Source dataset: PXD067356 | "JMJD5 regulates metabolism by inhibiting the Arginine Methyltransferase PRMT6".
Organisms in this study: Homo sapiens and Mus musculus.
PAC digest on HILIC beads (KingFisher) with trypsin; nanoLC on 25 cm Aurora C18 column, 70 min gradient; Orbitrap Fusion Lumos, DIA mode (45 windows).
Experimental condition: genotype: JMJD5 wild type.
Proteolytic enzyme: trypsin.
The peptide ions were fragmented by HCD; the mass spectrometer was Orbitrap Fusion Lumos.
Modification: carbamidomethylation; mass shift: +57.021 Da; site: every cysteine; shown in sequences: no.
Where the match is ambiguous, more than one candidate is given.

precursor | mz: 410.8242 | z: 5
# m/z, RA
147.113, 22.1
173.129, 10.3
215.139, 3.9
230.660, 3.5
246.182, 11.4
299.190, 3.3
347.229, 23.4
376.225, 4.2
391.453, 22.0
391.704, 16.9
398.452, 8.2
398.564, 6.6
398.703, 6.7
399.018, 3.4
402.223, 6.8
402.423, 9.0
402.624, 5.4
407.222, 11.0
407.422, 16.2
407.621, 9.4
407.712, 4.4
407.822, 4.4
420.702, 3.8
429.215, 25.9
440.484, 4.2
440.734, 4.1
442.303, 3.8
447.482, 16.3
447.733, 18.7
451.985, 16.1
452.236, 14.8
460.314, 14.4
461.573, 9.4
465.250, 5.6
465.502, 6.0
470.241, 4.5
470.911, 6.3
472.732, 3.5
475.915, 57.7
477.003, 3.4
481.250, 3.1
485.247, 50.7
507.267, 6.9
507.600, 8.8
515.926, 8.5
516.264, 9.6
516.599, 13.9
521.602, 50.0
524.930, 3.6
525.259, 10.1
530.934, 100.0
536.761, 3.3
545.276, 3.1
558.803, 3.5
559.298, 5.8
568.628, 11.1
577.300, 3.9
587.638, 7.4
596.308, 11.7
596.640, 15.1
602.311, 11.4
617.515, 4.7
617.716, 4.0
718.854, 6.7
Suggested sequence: (+43.01)-RAVSREDSQRPGAHLTVK (confidence 75%); other (confidence 25%)
Marked peaks:
ion	m/z
y(1)	147.113
LT internal	215.139
y(4) 2+	230.660
y(2)	246.182
y(5) 2+	299.190
y(3)	347.229
y(11) 3+	398.564
prec-H2O 5+	407.222
prec-NH3 5+	407.422
prec-NH3 5+ iso1	407.621
prec-NH3 5+ iso2	407.822
b(7)-NH3 2+	420.702
b(7) 2+	429.215
y(4)-H2O	442.303
y(4)	460.314
b(12) 3+	461.573
b(8) 2+	472.732
b(13) 3+	485.247
b(14) 3+	530.934
b(9) 2+	536.761
b(15) 3+	568.628
b(16) 3+	602.311
b(13)-NH3 2+	718.854